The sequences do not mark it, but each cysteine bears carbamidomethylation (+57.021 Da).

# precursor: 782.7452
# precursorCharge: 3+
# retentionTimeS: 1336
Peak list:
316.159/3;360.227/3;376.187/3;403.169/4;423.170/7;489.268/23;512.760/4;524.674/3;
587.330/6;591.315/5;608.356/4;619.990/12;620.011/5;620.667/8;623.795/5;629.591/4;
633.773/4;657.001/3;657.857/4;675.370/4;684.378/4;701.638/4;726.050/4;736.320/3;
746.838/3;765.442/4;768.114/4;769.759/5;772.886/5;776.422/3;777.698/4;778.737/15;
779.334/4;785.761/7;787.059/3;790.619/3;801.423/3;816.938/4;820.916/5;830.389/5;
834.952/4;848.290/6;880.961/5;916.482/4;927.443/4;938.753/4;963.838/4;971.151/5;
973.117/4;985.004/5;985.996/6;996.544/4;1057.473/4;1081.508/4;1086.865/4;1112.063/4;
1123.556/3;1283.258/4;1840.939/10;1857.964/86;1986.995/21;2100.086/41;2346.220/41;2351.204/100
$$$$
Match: FVLEPELTSGPNNRPSHGPVAK, 60%
Neutral mass: 2345.214 Da
Fragment assignments:
360.23	b(3)+
489.27	b(4)+
591.32	y(6)-NH3+
608.36	y(6)+
880.96	y(17)++
985.00	y(19)-H2O++
1840.94	y(18)-NH3+
1857.96	y(18)+
1987.00	y(19)+
2100.09	y(20)+
2346.22	p+

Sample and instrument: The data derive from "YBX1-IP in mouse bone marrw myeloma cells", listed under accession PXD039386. Sample source (organism): Mus musculus. Conditions of this sample: material: bone marrow myeloma cells; treatment: immunoprecipitation with anti-YBX1 antibody; extract: YBX1 immunoprecipitate, in-gel trypsin digest. Proteins were proteolysed with trypsin. Acquisition details: instrument Q Exactive HF, fragmentation CID.